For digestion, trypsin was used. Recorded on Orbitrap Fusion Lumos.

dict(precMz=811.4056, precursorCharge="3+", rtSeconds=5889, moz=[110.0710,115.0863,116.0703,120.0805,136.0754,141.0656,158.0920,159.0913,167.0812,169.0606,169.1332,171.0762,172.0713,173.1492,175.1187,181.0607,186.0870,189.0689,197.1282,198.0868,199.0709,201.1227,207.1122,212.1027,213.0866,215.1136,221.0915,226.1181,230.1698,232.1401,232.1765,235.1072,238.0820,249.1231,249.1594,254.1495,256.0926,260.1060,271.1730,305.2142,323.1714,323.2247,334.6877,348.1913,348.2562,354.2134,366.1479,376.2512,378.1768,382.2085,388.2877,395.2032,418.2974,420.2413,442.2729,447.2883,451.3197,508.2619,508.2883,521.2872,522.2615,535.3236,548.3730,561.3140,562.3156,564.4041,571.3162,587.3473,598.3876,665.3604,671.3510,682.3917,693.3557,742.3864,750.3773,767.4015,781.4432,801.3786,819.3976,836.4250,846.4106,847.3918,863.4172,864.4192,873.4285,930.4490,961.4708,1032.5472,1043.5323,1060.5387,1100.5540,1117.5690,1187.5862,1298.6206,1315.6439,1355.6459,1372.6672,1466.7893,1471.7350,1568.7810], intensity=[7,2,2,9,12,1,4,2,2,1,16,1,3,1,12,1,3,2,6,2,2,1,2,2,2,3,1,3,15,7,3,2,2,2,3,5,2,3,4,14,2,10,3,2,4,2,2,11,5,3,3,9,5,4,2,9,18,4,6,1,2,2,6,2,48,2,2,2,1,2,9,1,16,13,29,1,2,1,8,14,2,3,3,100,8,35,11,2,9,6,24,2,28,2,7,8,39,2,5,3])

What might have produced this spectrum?
[TMTpro]-AADMGNPVGQSGLGMAYLYGR - 0.99

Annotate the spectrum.
136.0754 is imm Y; 158.0920 is y1-NH3; 169.1332 is internal-PV-CO; 172.0713 is internal-GN; 175.1187 is y1; 186.0870 is internal-GQ; 189.0689 is internal-MG; 197.1282 is internal-PV; 207.1122 is internal-AY-CO; 212.1027 is internal-NP; 215.1136 is y2-NH3; 221.0915 is internal-YG; 232.1401 is y2; 235.1072 is internal-AY; 254.1495 is internal-PVG; 260.1060 is internal-GMA; 305.2142 is whole tag; 348.1913 is internal-AYL; 348.2562 is a1; 366.1479 is internal-MAY; 376.2512 is b1; 378.1768 is y3-NH3; 382.2085 is internal-PVGQ; 395.2032 is y3; 447.2883 is b2; 508.2883 is y4; 562.3156 is b3; 665.3604 is a4; 671.3510 is y5; 693.3557 is b4; 742.3864 is y6; 750.3773 is b5; 836.4250 is a6; 846.4106 is b6-H2O; 847.3918 is b6-NH3; 864.4192 is b6; 873.4285 is y7; 930.4490 is y8; 961.4708 is b7; 1032.5472 is a8; 1043.5323 is y9; 1060.5387 is b8; 1100.5540 is y10; 1117.5690 is b9; 1187.5862 is y11; 1298.6206 is y12-NH3; 1315.6439 is y12; 1355.6459 is y13-NH3; 1372.6672 is y13; 1471.7350 is y14; 1568.7810 is y15

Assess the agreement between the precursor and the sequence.
The computed m/z is 811.4056; the error is therefore 0.0 ppm.

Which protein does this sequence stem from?
Protein sel-1 homolog 1 (Sel1l, Q9Z2G6), residues 437 to 457.

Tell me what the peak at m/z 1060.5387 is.
Peak m/z 1060.5387 -> b8: the first 8 residues (AADMGNPV), charge 1+.

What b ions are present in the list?
b1, b2, b3, b4, b5, b6, b7, b8 and b9.